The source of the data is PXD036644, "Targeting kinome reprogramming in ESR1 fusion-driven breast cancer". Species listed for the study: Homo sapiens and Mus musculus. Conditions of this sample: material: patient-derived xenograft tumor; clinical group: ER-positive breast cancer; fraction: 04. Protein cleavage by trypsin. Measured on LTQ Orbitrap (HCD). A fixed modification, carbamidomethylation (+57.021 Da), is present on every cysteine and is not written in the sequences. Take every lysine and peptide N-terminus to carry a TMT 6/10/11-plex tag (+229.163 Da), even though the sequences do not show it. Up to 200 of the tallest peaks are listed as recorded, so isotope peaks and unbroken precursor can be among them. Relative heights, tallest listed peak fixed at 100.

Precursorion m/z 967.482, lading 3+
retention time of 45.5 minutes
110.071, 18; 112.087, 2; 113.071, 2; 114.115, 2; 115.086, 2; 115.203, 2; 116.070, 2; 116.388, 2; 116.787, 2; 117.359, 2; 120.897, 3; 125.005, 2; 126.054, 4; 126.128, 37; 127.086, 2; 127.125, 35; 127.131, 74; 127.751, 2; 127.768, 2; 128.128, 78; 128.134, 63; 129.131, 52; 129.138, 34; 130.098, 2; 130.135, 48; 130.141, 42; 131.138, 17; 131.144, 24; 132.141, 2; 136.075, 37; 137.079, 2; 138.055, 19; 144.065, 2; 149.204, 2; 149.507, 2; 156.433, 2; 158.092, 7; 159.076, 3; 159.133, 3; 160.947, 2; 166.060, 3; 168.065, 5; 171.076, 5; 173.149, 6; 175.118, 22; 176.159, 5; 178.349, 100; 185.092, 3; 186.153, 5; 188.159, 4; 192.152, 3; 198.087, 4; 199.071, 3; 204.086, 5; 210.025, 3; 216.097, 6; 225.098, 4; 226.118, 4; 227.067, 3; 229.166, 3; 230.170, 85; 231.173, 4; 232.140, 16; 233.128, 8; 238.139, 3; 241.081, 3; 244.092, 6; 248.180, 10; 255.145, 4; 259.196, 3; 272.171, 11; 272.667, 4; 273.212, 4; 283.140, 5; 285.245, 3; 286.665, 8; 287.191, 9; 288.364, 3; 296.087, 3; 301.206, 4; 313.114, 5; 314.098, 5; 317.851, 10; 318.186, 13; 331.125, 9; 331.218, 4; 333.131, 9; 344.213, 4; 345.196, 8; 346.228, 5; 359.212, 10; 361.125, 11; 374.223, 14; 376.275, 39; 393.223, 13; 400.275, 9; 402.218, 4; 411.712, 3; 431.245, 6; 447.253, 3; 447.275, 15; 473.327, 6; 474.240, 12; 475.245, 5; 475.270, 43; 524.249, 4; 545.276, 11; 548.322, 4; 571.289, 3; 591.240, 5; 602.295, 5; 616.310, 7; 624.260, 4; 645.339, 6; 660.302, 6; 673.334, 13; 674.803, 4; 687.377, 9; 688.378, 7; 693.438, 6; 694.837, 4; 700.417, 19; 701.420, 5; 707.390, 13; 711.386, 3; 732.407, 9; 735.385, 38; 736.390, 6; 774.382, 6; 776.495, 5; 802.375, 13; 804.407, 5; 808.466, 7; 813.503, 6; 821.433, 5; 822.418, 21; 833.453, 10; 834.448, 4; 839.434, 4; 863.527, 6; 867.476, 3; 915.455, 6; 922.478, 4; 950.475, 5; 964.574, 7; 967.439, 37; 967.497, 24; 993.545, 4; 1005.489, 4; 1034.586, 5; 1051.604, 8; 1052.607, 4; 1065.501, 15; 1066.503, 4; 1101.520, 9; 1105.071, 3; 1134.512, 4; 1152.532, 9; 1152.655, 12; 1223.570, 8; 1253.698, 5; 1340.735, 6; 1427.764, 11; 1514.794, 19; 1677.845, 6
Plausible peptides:
  GSTPYSQDSAYSSSTTSTSFKPR (99%)
PTMs: only the fixed ones
Monoisotopic mass: 2899.4241 Da
Cleavages seen: 20 of 22
Precursor neutral mass: 2899.424 Da
Interpreted peaks: imm R-NH3 = 112.087 | reporter = 126.128 | reporter = 127.125 | reporter = 127.131 | reporter = 128.128 | reporter = 128.134 | reporter = 129.131 | reporter = 129.138 | reporter = 130.135 | reporter = 130.141 | reporter = 131.138 | reporter = 131.144 | reporter iso1 = 132.141 | imm Y = 136.075 | imm Y iso1 = 137.079 | y1-NH3 = 158.092 | y1 = 175.118 | tag ion = 230.170 | tag ion iso1 = 231.173 | y2-NH3 = 255.145 | a1 = 259.196 | y2 = 272.171 | b1 = 287.191 | int. SQD-H2O = 313.114 | int. SQD = 331.125 | a2 = 346.228 | b2 = 374.223 | a3 = 447.275 | b3 = 475.270 | int. PYSQD = 591.240 | a5 = 707.390 | b5 = 735.385 | b5 iso1 = 736.390 | y4 = 776.495 | b6-H2O = 804.407 | b6 = 822.418 | y13²⁺ = 839.434 | y5 = 863.527 | a7 = 922.478 | b7 = 950.475 | y6 = 964.574 | y7-NH3 = 1034.586 | y7 = 1051.604 | y7 iso1 = 1052.607 | b8 = 1065.501 | b8 iso1 = 1066.503 | b9 = 1152.532 | y8 = 1152.655 | b10 = 1223.570 | y9 = 1253.698 | y10 = 1340.735 | y11 = 1427.764 | y12 = 1514.794 | y13 = 1677.845